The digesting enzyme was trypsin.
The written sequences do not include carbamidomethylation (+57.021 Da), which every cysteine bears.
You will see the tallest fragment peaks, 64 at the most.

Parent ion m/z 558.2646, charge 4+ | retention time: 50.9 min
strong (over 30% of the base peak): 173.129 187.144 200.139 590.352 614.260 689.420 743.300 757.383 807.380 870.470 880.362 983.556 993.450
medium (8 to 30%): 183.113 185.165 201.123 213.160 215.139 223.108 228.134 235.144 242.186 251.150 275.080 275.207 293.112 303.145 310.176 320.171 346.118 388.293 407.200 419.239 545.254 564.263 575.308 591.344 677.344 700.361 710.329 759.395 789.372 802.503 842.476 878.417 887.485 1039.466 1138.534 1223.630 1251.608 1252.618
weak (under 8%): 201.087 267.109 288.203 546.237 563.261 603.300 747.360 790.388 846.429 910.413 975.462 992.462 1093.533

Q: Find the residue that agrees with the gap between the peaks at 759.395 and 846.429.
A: The peaks are 87.034 apart, matching serine (S) with residue mass 87.032.

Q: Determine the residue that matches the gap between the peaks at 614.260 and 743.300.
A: Between the peaks lies a gap of 129.040, matching glutamate (E), for which the residue mass is 129.043.

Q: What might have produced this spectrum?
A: {"VYRPWGSYEVLHESGCYK": "very strong"}

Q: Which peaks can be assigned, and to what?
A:
235.144	a_2
310.176	y_2
419.239	b_3
603.300	internal YRPW
614.260	y_5
743.300	y_6
759.395	b_6
846.429	b_7
880.362	y_7
975.462	y_16-H2O++
992.462	b_8-NH3
993.450	y_8
1138.534	b_9

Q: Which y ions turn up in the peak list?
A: y2, y5, y6, y7 and y8.

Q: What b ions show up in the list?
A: b3, b6, b7 and b9.

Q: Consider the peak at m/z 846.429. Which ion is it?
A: mz=846.429; ion=b_7; description=the first 7 residues (VYRPWGS), charge 1+

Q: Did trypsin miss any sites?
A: None.